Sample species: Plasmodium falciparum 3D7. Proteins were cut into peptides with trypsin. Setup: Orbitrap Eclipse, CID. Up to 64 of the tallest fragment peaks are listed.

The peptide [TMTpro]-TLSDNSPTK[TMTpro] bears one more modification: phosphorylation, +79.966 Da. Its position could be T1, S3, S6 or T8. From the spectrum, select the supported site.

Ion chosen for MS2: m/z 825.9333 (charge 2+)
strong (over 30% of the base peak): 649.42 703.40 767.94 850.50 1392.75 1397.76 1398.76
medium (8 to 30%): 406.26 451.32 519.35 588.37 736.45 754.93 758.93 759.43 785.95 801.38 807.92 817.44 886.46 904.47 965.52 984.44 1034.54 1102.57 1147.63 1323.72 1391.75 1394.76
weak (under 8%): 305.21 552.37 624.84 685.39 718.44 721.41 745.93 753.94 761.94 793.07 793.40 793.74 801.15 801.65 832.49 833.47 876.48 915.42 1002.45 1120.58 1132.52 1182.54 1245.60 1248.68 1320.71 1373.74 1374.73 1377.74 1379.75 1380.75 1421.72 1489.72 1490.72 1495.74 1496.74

The modification is assigned to S3: [TMTpro]-TLS[Phospho]DNSPTK[TMTpro]. The assignment to S3 agrees with b1 at 406.26, b2 at 519.35 and y7 at 1132.52, while the assignment to T1 does not. When tested against y4 at 736.45, b4 at 801.38 and y5 at 850.50, the placement at S3 holds and the placement at S6 does not. Fits S3, not T8: y3 at 649.42, y4 at 736.45 and y5 at 850.50.

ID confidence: very high
Identified fragments: [(850.50, "y5"), (649.42, "y3"), (703.40, "b4-H3PO4"), (904.47, "b6-H3PO4"), (1147.63, "y8-H3PO4"), (451.32, "y1"), (736.45, "y4"), (801.38, "b4"), (965.52, "y6"), (588.37, "b3-H3PO4"), (1034.54, "y7-H3PO4"), (406.26, "b1"), (984.44, "b6-H2O"), (519.35, "b2"), (1102.57, "b8-H3PO4"), (817.44, "b5-H3PO4"), (832.49, "y5-H2O"), (1002.45, "b6"), (833.47, "y5-NH3"), (1132.52, "y7"), (915.42, "b5"), (552.37, "y2"), (305.21, "tag ion"), (718.44, "y4-H2O"), (1245.60, "y8"), (1182.54, "b8-H2O")]